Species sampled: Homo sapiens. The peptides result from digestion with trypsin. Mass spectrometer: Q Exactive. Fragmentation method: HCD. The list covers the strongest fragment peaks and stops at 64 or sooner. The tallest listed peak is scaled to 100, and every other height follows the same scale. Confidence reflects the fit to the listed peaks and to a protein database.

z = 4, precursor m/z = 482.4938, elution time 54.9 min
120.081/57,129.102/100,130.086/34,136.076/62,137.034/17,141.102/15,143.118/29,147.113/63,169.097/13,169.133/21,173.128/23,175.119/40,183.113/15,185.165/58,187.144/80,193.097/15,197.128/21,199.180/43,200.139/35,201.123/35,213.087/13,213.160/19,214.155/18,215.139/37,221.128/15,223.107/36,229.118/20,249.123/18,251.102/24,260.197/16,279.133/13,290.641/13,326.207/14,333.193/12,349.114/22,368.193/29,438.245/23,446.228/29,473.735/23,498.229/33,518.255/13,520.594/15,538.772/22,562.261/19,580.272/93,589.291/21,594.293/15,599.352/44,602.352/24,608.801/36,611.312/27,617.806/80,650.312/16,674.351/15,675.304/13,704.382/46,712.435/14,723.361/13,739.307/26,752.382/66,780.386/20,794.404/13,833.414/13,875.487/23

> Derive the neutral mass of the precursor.
1925.946 Da, obtained as 4 × (m/z − 1.00728).

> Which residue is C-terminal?
It is lysine (K).

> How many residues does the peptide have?
Residue count: 16.

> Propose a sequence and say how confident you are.
1. TLH(+15.99)PDLGTDKDKEQWK - good

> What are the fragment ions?
129.10  y1-H2O
580.27  b5
187.14  a2
617.81  y10(2+)
147.11  y1
215.14  b2
608.80  y10-H2O(2+)
130.09  y1-NH3
368.19  b3
538.77  y8(2+)
197.13  b2-H2O
589.29  y9(2+)
780.39  y13(2+)
562.26  b5-H2O
674.35  y11(2+)
520.59  y13(3+)
594.29  b15(3+)
833.41  y6
290.64  b5(2+)
333.19  y2

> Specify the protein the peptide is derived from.
L-lactate dehydrogenase A chain (LDHA, P00338), residues 213 to 228.

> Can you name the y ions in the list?
y1, y2, y6, y8, y9, y10, y11 and y13.